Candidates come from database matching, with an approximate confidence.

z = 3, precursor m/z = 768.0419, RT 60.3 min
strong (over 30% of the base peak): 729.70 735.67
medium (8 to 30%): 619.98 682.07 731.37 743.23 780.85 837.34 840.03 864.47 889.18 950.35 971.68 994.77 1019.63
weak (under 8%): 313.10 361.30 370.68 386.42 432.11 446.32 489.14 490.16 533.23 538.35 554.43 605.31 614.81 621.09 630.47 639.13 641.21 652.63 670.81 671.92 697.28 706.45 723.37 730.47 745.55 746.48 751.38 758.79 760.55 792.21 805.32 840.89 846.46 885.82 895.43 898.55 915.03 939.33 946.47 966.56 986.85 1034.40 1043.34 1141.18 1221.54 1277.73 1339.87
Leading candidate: TFHFPLPGS(+79.97)PNYENFILTK (high)
Modifications: phosphorylation on S9
Molecular formula: C107H153N24O31P
Theoretical neutral mass: 2301.0871 Da
Mass error: +7.3 ppm
Explained intensity: 47%
Backbone bonds with an ion: 7 of 18
Protein: RNA exonuclease 5 (Rexo5, A0A1Z1GHX5)
Residues: 195-213
Neutral mass: 2301.104 Da
Order taken from the database: T1-F4, P7-S9, P10-Y12, E13-F15, L17-K19
Peaks accounted for:
361.30  y3
533.23  b4
619.98  y10(2+)
670.81  b12-H3PO4(2+)
731.37  y13-H3PO4(2+)
735.67  parent-H3PO4(3+)
743.23  b6
780.85  y13(2+)
792.21  b14-H3PO4(2+)
837.34  y14(2+)
846.46  y7-H2O
864.47  y7
915.03  b15(2+)
950.35  y16-NH3(2+) or y16-H2O(2+)
966.56  b9-H3PO4
971.68  b16(2+)
1221.54  y10-NH3

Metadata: Sample source (organism): Mus musculus. Experimental condition: run type: fraction series; material: testis; extract: phosphopeptides, SCX-IMAC enrichment; fraction: 7. Cleaved with trypsin. The measurements used LTQ Orbitrap as the mass spectrometer and CID for fragmentation. The fragment scans are low resolution (about ±0.5 m/z).